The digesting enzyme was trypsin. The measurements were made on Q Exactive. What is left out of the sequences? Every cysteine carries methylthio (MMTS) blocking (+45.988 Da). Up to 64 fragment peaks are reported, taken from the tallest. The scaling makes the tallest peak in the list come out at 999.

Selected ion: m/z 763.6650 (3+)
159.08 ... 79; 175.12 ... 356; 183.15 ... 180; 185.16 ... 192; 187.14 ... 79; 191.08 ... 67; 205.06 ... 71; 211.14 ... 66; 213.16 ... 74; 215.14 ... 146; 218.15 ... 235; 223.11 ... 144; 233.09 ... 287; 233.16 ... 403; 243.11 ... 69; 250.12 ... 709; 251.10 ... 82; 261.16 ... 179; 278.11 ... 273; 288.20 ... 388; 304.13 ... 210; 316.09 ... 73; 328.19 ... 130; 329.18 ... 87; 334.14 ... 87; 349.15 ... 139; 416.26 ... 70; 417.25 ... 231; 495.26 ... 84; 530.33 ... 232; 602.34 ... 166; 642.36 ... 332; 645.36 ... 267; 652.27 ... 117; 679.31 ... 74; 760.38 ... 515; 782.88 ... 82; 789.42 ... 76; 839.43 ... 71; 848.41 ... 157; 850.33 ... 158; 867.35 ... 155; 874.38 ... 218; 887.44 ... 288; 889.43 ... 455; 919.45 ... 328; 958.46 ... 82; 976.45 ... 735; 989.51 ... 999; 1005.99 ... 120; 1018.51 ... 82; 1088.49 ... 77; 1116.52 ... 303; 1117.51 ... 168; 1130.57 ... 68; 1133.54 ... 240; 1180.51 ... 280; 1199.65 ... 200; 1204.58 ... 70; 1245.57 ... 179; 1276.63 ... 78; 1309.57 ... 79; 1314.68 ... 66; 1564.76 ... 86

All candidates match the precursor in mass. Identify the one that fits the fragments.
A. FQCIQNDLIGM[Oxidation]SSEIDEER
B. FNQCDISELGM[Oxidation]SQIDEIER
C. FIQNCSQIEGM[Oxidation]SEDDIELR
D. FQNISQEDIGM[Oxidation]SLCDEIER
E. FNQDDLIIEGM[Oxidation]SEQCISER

Answer: C

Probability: 0.99
Fragment ions: 175.12 y1, 233.16 a2, 261.16 b2, 288.20 y2, 329.18 internal SQI, 417.25 y3, 530.33 y4, 645.36 y5, 760.38 y6, 850.33 b7-NH3, 867.35 b7, 889.43 y7, 976.45 y8, 1180.51 y10, 1309.57 y11